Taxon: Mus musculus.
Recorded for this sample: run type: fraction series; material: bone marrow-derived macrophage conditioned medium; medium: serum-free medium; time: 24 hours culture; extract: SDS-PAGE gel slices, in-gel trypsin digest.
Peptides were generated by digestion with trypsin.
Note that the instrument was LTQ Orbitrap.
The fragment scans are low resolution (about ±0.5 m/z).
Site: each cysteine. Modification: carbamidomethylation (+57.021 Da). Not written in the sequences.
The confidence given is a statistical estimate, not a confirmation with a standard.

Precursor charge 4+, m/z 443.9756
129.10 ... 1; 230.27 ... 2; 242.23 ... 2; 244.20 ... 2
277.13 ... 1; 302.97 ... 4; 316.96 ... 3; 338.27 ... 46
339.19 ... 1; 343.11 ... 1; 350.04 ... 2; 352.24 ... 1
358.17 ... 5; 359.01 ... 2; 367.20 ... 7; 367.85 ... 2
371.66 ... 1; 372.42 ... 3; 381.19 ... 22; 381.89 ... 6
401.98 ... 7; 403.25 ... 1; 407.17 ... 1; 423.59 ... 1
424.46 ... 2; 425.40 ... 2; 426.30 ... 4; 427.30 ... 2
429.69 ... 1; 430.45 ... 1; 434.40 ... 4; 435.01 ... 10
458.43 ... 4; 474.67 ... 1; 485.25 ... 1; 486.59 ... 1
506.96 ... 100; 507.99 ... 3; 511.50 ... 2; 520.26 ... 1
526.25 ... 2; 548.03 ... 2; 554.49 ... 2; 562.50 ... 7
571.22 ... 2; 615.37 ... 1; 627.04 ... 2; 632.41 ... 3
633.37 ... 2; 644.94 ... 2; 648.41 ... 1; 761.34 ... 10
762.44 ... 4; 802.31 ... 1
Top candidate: LKGWFEPIVEDM[Oxidation]HR
Match confidence: confident
Formula: C81H121N21O22S
Theoretical neutral mass: 1771.8716 Da
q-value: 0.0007
Species: Mus musculus
Precursor neutral mass: 1771.873 Da
Identified fragments:
506.96 → y8(2+)
338.27 → y8(3+)
381.19 → b6(2+) or y9(3+)
761.34 → b6
762.44 → b6 M+1
458.43 → y7(2+)
632.41 → b5
230.27 → y3(2+)
571.22 → y9(2+)